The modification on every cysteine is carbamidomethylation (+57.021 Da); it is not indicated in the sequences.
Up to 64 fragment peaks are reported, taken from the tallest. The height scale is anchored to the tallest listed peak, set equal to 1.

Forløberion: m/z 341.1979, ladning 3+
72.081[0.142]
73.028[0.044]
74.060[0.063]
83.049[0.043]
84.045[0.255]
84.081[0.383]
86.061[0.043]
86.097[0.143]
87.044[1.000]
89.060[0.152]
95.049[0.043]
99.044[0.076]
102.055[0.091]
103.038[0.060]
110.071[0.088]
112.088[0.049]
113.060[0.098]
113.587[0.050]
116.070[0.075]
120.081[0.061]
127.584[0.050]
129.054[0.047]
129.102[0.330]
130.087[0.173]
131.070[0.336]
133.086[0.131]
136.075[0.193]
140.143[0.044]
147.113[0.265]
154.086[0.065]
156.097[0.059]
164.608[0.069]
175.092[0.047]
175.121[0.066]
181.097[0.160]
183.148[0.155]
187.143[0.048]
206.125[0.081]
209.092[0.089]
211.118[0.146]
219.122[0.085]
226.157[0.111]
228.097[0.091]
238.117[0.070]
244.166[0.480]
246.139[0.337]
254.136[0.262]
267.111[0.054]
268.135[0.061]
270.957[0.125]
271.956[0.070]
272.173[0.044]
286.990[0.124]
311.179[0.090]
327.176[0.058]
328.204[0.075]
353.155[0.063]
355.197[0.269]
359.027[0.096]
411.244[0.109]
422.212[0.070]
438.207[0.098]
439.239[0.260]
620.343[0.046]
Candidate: [+26.0157]-ARGQPLEPK, probability 70% / another sequence or form, probability 30%
Peak identities: 74.06: y1++, 84.05: E-H2O immonium, 84.08: K-NH3 immonium, 86.10: L/I immonium, 102.06: E immonium, 112.09: R-NH3 immonium, 127.58: b2++, 129.10: y1-H2O+, 130.09: y1-NH3+, 147.11: y1+, 156.10: b3++, 211.12: b4-H2O++, 226.16: y2-H2O+, 244.17: y2+, 311.18: b3+, 355.20: y3-H2O+, 411.24: a4+, 422.21: b4-NH3+, 439.24: b4+

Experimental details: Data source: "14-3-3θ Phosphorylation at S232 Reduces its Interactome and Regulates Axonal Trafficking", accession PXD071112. Sample species: Mus musculus. Recorded for this sample: material: cerebral cortex; genotype: 14-3-3θ S232A knock-in; sex: male; time: 3 months of age; extract: anti-14-3-3θ immunoprecipitation. The enzyme used for digestion was trypsin. The instrument was LTQ Orbitrap Velos, and the fragmentation method was HCD.